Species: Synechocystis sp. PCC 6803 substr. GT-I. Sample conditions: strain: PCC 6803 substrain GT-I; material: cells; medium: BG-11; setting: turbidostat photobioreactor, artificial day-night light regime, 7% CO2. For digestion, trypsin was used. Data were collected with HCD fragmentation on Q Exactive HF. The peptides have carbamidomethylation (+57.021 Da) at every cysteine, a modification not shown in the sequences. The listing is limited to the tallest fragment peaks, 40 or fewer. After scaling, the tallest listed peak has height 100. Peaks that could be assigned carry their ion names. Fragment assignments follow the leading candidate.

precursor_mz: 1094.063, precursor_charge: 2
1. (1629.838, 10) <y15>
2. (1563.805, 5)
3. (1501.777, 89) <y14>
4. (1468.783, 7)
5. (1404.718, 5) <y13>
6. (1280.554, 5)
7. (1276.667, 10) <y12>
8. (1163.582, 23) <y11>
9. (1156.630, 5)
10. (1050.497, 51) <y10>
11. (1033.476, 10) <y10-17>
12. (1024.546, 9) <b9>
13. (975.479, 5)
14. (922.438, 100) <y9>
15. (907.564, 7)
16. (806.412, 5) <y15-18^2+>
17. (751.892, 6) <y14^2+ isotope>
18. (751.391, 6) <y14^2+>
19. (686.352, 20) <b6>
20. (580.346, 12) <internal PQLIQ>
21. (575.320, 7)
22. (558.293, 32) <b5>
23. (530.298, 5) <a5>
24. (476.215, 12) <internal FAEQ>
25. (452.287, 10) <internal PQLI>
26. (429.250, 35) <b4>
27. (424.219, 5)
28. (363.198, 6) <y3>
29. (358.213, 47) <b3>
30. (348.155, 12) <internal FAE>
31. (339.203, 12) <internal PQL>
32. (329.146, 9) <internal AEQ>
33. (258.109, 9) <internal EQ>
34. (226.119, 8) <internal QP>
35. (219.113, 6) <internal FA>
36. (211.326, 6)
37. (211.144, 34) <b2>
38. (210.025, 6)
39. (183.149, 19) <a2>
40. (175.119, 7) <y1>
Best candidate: (+26)-ALFAEQPQLIQPGGNAYTSR, fairly confident
Calculated monoisotopic mass: 2186.1120 Da | Share of listed intensity explained: 91% | Organism: Synechocystis sp. | Precursor neutral mass: 2186.111 Da | Residues whose order the peaks leave open: A1-L2, P12-Y17, T18-S19